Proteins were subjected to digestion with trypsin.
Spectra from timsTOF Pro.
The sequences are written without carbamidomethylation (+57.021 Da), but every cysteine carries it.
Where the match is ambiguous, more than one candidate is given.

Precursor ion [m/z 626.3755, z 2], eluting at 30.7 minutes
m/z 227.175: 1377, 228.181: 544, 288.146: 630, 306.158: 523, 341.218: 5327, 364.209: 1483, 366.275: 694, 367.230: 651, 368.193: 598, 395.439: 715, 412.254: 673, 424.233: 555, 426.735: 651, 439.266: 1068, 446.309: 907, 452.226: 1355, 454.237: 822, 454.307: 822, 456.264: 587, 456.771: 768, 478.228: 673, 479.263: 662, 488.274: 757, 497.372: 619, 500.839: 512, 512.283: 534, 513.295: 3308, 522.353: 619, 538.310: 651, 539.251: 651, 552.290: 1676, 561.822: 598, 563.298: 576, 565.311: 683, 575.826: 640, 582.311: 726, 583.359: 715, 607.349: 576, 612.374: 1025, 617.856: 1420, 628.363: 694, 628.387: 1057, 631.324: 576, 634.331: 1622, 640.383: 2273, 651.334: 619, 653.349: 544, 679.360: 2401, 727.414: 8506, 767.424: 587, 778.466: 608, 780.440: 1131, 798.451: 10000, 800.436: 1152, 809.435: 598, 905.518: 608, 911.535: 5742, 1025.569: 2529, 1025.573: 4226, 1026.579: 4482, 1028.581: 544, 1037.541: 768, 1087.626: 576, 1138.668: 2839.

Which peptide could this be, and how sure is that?
LINLASGHVSIK, near certain, 99%

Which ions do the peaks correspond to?
b2 227.175, b2 iso1 228.181, b3 341.218, y7^2 364.209, b4 454.307, y9^2 456.264, b10-NH3^2 488.274, y10^2 513.295, y5 583.359, b6 612.374, prec-NH3^2 617.856, y6 640.383, y7 727.414, y8-H2O 780.440, y8 798.451, b9 905.518, y9 911.535, y10 1025.573, y10 iso1 1026.579, b11-H2O 1087.626, y11 1138.668